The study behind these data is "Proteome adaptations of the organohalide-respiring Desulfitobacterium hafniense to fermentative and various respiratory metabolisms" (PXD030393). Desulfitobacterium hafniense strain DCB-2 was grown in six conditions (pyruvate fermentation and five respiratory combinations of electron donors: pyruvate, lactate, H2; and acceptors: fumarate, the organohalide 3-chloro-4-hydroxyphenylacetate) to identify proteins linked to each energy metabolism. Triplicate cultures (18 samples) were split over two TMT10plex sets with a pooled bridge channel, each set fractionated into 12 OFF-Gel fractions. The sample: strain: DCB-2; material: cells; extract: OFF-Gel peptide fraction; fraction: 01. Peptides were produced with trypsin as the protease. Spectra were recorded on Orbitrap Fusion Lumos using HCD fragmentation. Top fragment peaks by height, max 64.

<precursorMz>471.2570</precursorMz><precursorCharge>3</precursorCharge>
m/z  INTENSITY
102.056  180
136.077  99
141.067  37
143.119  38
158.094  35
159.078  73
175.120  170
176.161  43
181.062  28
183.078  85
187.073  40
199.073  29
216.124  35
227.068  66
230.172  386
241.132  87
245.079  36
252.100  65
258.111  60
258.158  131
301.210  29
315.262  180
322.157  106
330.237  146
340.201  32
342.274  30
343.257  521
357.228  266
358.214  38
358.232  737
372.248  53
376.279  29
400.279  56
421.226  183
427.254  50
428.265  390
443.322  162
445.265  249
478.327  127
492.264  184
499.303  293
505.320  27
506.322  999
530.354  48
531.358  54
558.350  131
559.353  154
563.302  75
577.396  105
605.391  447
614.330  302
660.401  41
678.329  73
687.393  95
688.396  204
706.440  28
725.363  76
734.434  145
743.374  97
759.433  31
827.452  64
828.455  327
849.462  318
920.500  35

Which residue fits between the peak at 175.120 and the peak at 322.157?
They sit 147.037 apart, and that matches methionine (M) with oxidation (residue mass 147.035).

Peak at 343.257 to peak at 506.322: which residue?
gap=163.065; residue=tyrosine (Y); residue mass=163.063

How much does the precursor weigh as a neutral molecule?
The expression (m/z − 1.00728) × 3 evaluates to 1410.749 Da.

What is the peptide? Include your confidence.
[+229.1629]-IYVEDAAVM[+15.9949]R (0.99)

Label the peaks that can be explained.
m/z 506.322: b2
m/z 343.257: b1
m/z 605.391: b3
m/z 428.265: y4-64
m/z 230.172: intact tag
m/z 849.462: b5
m/z 614.330: y6-64
m/z 499.303: y5-64
m/z 357.228: y3-64
m/z 492.264: y4
m/z 421.226: y3
m/z 315.262: a1
m/z 102.056: imm E
m/z 175.120: y1
m/z 734.434: b4
m/z 258.158: y2-64
m/z 478.327: a2
m/z 322.157: y2
m/z 577.396: a3
m/z 136.077: imm Y
m/z 743.374: y7-64
m/z 563.302: y5
m/z 678.329: y6
m/z 159.078: internal-DA-28
m/z 227.068: internal-ED-18
m/z 258.111: internal-DAA
m/z 187.073: internal-DA
m/z 245.079: internal-ED
m/z 920.500: b6
m/z 158.094: y1-17
m/z 706.440: a4

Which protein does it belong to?
Anti-sigma factor antagonist (Dhaf_4431, B8FVN4), residues 20 to 29.

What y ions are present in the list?
y1, y2, y3, y4, y5 and y6.

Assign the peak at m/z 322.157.
What appears at m/z 322.157 is y2, namely the last 2 residues (MR), charge 1+.

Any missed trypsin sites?
None.